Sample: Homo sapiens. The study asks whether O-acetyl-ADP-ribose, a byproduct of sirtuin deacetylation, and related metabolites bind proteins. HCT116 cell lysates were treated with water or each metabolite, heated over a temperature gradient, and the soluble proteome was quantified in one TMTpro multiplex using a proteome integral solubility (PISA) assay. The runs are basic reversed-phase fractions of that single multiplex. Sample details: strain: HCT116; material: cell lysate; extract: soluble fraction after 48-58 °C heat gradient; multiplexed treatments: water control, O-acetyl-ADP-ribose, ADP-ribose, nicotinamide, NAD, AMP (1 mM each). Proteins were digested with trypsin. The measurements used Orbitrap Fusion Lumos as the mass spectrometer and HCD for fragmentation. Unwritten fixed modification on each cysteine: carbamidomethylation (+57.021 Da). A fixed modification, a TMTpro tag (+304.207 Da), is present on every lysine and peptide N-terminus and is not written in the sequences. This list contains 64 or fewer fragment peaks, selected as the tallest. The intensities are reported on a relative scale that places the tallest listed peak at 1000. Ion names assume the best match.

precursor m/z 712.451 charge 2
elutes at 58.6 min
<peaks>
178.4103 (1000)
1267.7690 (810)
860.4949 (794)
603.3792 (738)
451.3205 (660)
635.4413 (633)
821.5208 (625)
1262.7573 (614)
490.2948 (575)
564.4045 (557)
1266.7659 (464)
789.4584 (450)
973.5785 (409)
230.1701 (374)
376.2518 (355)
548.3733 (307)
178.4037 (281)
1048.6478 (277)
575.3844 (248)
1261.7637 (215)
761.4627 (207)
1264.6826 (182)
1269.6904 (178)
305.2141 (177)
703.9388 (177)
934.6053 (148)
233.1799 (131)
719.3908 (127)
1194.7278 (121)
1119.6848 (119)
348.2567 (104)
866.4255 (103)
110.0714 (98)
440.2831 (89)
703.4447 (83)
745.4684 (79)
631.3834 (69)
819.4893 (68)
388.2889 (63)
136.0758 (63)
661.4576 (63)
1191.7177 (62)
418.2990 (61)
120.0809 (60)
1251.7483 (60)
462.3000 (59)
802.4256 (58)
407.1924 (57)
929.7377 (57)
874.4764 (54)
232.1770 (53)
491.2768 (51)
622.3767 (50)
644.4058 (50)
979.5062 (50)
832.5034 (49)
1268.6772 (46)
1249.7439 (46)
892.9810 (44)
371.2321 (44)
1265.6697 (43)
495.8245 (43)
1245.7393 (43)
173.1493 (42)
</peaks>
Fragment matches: b5 (860.4949) | b3 (603.3792) | y1 (451.3205) | y3 (635.4413) | y4 (821.5208) | b2 (490.2948) | y2 (564.4045) | b4 (789.4584) | b6 (973.5785) | b1 (376.2518) | y6 (1048.6478) | a3 (575.3844) | a4 (761.4627) | intact tag (305.2141) | p-NH3²⁺ (703.9388) | y5 (934.6053) | a1 (348.2567) | p-H2O²⁺ (703.4447) | a2 (462.3000) | a5 (832.5034)
Proposed peptide: ANIWALK - 99%
PTMs: only the fixed ones | Calculated monoisotopic mass: 1422.8844 Da | Matched intensity: 52% | Source protein: S-methyl-5'-thioadenosine phosphorylase (MTAP, Q13126) | Taxon: Homo sapiens | Peptide ends: one end was not made by the enzyme | Order not fixed by the main ion series: none